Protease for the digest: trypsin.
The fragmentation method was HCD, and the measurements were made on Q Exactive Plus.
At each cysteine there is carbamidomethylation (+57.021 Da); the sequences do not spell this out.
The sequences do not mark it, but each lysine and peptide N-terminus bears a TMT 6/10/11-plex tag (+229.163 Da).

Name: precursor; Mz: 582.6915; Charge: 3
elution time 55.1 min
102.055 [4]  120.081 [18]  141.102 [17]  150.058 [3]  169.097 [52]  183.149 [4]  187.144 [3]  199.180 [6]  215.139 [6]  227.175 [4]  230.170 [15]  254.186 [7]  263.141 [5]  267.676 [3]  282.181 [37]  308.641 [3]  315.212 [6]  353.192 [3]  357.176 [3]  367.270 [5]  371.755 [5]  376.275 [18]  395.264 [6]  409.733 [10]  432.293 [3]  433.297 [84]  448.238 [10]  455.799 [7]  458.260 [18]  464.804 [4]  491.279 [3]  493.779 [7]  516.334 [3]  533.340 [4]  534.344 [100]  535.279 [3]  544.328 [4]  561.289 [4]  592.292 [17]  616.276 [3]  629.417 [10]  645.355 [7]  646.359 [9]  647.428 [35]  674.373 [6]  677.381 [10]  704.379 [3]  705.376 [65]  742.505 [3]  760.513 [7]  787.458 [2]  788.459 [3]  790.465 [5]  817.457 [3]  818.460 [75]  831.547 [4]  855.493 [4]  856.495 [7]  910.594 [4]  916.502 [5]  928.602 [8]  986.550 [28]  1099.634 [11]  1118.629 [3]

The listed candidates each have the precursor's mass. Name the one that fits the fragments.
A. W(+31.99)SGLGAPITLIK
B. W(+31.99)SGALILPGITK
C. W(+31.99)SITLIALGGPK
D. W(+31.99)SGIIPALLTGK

Selected: D, W(+31.99)SGIIPALLTGK.

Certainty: 90%
Peak assignments: 141.10 = int PA-CO | 169.10 = int PA | 187.14 = int LT-CO | 199.18 = int II-CO | 215.14 = int LT | 227.18 = int II | 230.17 = tag ion | 267.68 = y3²⁺ | 282.18 = int IPA | 315.21 = y4-H2O²⁺ | 371.76 = y5-H2O²⁺ | 376.28 = y1 | 395.26 = int IIPA | 433.30 = y2 | 448.24 = b1 | 455.80 = y7-H2O²⁺ | 464.80 = y7²⁺ | 516.33 = y3-H2O | 534.34 = y3 | 592.29 = b3 | 629.42 = y4-H2O | 647.43 = y4 | 677.38 = a4 | 705.38 = b4 | 742.51 = y5-H2O | 760.51 = y5 | 790.47 = a5 | 818.46 = b5 | 831.55 = y6 | 910.59 = y7-H2O | 928.60 = y7 | 986.55 = b7 | 1099.63 = b8